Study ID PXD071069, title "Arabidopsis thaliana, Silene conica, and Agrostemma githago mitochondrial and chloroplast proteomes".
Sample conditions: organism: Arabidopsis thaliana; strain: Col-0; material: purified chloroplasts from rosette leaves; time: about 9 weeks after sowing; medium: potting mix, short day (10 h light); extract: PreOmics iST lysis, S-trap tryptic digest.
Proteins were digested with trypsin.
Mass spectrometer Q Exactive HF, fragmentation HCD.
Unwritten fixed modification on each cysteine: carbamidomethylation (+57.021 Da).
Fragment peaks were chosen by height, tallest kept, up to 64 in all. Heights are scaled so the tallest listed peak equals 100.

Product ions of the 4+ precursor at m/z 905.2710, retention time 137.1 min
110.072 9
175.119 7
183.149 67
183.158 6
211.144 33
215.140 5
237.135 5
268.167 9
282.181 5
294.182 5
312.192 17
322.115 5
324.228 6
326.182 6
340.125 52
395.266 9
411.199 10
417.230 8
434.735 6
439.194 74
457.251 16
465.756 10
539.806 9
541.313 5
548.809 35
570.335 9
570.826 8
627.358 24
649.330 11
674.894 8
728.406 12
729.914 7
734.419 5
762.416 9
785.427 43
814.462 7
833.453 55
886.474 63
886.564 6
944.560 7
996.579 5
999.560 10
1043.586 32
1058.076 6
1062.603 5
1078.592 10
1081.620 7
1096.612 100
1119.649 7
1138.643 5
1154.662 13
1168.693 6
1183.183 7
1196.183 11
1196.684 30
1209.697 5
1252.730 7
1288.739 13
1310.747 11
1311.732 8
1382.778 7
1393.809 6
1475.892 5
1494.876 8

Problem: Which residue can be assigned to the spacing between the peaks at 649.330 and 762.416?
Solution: Measured gap 113.086 versus residue mass 113.084: a match to leucine or isoleucine (L/I).

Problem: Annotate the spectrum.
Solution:
mz,ion
175.119,y1
457.251,y4
570.335,y5
627.358,y6
728.406,y7
785.427,y8
886.474,y9
999.560,y10
1096.612,y11
548.809,y11++
1209.697,y12
1494.876,y15
1183.183,y23++
340.125,b3
439.194,b4
649.330,b6
762.416,b7
833.453,b8
417.230,b8++
465.756,b9++
1043.586,b10
570.826,b11++
1310.747,b13
814.462,b16++
1062.603,b20++
1154.662,b22++
326.182,y3-NH3
434.735,y9-H2O++
1078.592,y11-H2O
539.806,y11-H2O++
322.115,b3-H2O
1196.183,b23-H2O++
1252.730,b24-H2O++
411.199,a4
734.419,a7
183.149,internal PI-CO
211.144,internal PI
215.140,internal TI
237.135,internal HV
268.167,internal PIG
282.181,internal LAP
294.182,internal TIP-H2O
312.192,internal TIP
324.228,internal PIL
395.266,internal PILA
110.072,immonium H

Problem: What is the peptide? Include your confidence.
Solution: DSHVPILAPLPIGFAVFLVHLATIPITGTGINPAR
Certainty: 99%

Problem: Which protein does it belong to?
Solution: Aquaporin PIP1-1 (PIP1-1, P61837, Arabidopsis thaliana), residues 204 to 238 (shared; other genes: 8).

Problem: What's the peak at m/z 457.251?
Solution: The peak at m/z 457.251 is the ion y4, which here means the last 4 residues (NPAR), charge 1+.